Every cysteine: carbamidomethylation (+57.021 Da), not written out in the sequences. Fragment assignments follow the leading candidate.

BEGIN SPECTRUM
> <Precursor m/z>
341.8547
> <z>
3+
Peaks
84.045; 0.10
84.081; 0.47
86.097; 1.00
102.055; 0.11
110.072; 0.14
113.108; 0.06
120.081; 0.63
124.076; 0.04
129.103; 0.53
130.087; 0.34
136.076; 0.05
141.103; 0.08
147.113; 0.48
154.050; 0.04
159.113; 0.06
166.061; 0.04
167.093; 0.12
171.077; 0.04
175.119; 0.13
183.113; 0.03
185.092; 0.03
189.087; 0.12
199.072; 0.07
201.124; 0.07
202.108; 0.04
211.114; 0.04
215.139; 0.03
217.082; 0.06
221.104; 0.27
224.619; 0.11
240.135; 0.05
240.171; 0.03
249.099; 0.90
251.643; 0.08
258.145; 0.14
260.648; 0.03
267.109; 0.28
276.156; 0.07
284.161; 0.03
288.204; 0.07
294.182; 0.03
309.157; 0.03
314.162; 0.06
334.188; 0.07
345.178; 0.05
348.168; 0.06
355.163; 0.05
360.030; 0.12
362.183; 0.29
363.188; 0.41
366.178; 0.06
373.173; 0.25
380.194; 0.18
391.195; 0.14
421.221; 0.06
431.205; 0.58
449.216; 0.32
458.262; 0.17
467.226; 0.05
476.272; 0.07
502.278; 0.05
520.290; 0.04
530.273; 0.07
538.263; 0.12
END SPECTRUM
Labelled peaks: {"84.05": "imm(E-H2O)", "84.08": "imm(K-NH3)", "86.10": "imm(L/I)", "102.06": "y1-H2O", "240.14": "b2-H2O", "249.10": "y2-H2O", "258.15": "b2", "267.11": "y2", "314.16": "b6-NH3++", "345.18": "b3", "362.18": "y3-H2O", "380.19": "y3"}
Candidates, best first: {"KESSLVLM(ox)T": 0.90}
Formula: C43H78N10O16S
Calculated mass: 1022.5318 Da
Measured neutral mass: 1022.542 Da

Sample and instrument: This sample is of Borreliella burgdorferi origin. Recorded for this sample: run type: fraction series; strain: B31-5A4; extract: total proteome, high pH reversed-phase fractionation; fraction: fraction 10.